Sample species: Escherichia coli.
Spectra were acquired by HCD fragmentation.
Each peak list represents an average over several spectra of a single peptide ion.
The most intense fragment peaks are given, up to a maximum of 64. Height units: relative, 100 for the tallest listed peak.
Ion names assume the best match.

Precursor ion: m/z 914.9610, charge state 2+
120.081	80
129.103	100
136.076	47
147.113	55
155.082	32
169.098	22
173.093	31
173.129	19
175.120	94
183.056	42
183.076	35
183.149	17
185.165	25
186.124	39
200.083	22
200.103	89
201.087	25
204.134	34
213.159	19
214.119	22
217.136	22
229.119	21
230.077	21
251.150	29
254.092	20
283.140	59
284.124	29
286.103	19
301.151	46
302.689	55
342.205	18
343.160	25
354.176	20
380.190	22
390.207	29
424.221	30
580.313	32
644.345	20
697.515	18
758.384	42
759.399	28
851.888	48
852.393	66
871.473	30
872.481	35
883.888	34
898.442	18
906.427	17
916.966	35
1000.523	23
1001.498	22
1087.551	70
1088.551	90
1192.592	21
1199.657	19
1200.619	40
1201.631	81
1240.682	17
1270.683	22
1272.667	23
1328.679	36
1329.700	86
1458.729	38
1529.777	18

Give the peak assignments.
y1 +R 175.12
y5 644.35
y6 +N 758.38
y7 +I 871.47
y8 +E 1000.52
y9 +S 1087.55
y10 +L 1200.62
y12 +GA 1328.68
b2 +AQ 200.10
b3 +T 301.15
b2-17 183.08
b3-18 283.14
b3-17 284.12
b4-18 354.18
p-17^2 906.43
y6 iso1 759.40
y9 iso1 1088.55

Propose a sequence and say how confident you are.
AQTAEGALSEINNNLQR - near certain, 99%

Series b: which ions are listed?
b2 and b3.